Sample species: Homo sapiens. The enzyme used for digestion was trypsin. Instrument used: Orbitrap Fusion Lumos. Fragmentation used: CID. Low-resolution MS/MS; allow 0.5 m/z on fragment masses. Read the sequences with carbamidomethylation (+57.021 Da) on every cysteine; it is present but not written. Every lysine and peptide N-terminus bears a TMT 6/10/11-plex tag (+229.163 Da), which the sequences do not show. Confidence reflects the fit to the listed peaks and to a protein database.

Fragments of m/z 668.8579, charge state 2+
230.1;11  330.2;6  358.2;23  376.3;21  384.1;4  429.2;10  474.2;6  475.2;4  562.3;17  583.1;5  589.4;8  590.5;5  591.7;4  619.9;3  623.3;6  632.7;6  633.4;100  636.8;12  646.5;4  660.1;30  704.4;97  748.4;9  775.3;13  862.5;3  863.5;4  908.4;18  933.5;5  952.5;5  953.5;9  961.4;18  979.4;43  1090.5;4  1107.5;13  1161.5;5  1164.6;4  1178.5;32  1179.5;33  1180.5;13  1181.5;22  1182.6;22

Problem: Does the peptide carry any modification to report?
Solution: None to report.

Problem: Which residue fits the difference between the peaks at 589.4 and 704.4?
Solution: The gap comes to 115.0. The residue that fits is aspartate (D), residue mass 115.0.

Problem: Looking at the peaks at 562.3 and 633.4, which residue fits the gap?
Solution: Taking the difference yields 71.1, in agreement with alanine (A), residue mass 71.0.

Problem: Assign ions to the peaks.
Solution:
y1 +K 376.3
y2 +W 562.3
y3 +A 633.4
y4 +D 748.4
y5 +C 908.4
y6 +A 979.4
b1 +Q 358.2
b2 +A 429.2
b3 +C 589.4
b4 +D 704.4
b5 +A 775.3
b6 +W 961.4
a1 330.2
a6 933.5
parent-H2O(2+) 660.1

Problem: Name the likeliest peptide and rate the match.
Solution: {"QACDAWK": "99%"}

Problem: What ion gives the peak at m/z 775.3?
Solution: The peak at m/z 775.3 belongs to b5, i.e. the first 5 residues (QACDA), charge 1+.